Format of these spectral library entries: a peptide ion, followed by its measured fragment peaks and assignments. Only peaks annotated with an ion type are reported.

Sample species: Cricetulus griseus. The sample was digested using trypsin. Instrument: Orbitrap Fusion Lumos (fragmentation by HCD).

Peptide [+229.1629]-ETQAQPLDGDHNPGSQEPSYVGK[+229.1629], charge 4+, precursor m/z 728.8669
136.076 27 [imm Y]
157.097 5 [internal VG]
167.082 7 [internal PS-H2O]
185.092 9 [internal PS]
230.171 16 [intact tag]
252.109 3 [internal HN]
326.172 3 [internal PLD]
330.146 5 [internal PSY-H2O]
348.156 5 [internal PSY]
359.214 5 [b(1)]
370.173 5 [internal PGSQ]
376.277 11 [y(1)]
424.158 5 [internal GDHN]
433.297 100 [y(2)]
440.260 4 [y(6)^2]
460.261 6 [b(2)]
499.216 10 [internal PGSQE]
532.367 49 [y(3)]
588.320 30 [b(3)]
631.362 4 [a(4)]
635.279 4 [internal PLDGDH]
659.357 27 [b(4)]
695.430 19 [y(4)]
711.348 10 [b(11)^2]
759.421 9 [a(5)]
759.859 5 [b(12)-NH3^2]
768.369 24 [b(12)^2]
782.462 18 [y(5)]
787.415 51 [b(5)]
845.407 6 [b(14)^2]
879.515 23 [y(6)]
879.917 6 [b(15)-H2O^2]
888.923 3 [b(15)^2]
943.946 4 [b(16)-H2O^2]
944.445 5 [b(16)-NH3^2]
952.952 5 [b(16)^2]
997.552 4 [b(7)]
1008.963 3 [b(17)-NH3^2]
1017.473 8 [b(17)^2]
1112.580 16 [b(8)]
1284.629 15 [b(10)]
1421.687 5 [b(11)]
1535.730 10 [b(12)]
P(correct): 99%

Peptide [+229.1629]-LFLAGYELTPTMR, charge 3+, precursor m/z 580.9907
120.081 5 [imm F]
136.076 94 [imm Y]
158.092 7 [y(1)-NH3]
175.119 17 [y(1)]
193.097 19 [internal GY-CO]
215.139 6 [internal LT]
221.092 8 [internal GY]
230.170 21 [intact tag]
252.633 14 [y(4)^2]
289.133 8 [y(2)-NH3]
315.260 10 [a(1)]
343.255 26 [b(1)]
407.206 12 [y(3)]
462.328 10 [a(2)]
487.234 20 [y(4)-NH3]
490.323 51 [b(2)]
504.260 72 [y(4)]
575.409 8 [a(3)]
603.407 73 [b(3)]
605.308 39 [y(5)]
674.444 49 [b(4)]
700.381 9 [y(6)-H2O]
718.392 44 [y(6)]
731.466 100 [b(5)]
829.424 16 [y(7)-H2O]
847.435 18 [y(7)]
866.534 16 [a(6)]
894.530 26 [b(6)]
995.582 7 [a(7)]
1023.571 37 [b(7)]
1067.510 8 [y(9)]
P(correct): 99%